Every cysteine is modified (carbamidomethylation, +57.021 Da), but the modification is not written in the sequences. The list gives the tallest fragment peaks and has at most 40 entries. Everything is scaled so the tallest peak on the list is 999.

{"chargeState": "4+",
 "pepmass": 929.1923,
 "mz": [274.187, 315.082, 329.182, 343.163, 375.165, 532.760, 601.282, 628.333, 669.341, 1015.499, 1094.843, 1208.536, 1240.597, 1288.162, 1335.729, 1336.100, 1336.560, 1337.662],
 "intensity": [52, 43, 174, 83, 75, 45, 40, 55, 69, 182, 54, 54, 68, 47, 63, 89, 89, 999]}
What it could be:
* TINIDALEEDSPYNFDTSTLHPPQPEVSEAEVR: tentative, 60%
Precursor neutral mass: 3712.740 Da
Peak annotations:
  274.187 y2
  329.182 b3
  343.163 int(NID)
  375.165 int(PYN)
  628.333 b6
  669.341 y12(2+)
  1015.499 y9
  1240.597 y11
  1337.662 y12

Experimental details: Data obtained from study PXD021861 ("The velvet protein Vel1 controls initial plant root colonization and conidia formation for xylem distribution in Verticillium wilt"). Biological source: Verticillium dahliae JR2. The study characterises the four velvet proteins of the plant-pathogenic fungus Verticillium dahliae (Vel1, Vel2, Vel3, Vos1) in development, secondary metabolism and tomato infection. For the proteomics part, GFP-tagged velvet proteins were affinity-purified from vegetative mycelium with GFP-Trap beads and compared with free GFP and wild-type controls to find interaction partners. Mycelium grown 72 h in potato dextrose medium; lysate GFP-Trap pull-down, glycine elution, chloroform-methanol precipitation, RapiGest, trypsin digestion, StageTip cleanup; nanoLC on PepMap C18 50 cm column, Q Exactive HF, HCD, label-free quantification. The sample: strain: JR2; material: mycelium; medium: potato dextrose medium; time: 72 h growth; extract: GFP-Trap affinity pull-down. The protease used was trypsin. MS/MS acquired on Q Exactive HF. Processing: isotope clusters collapsed and converted to charge 1; other peaks left as measured.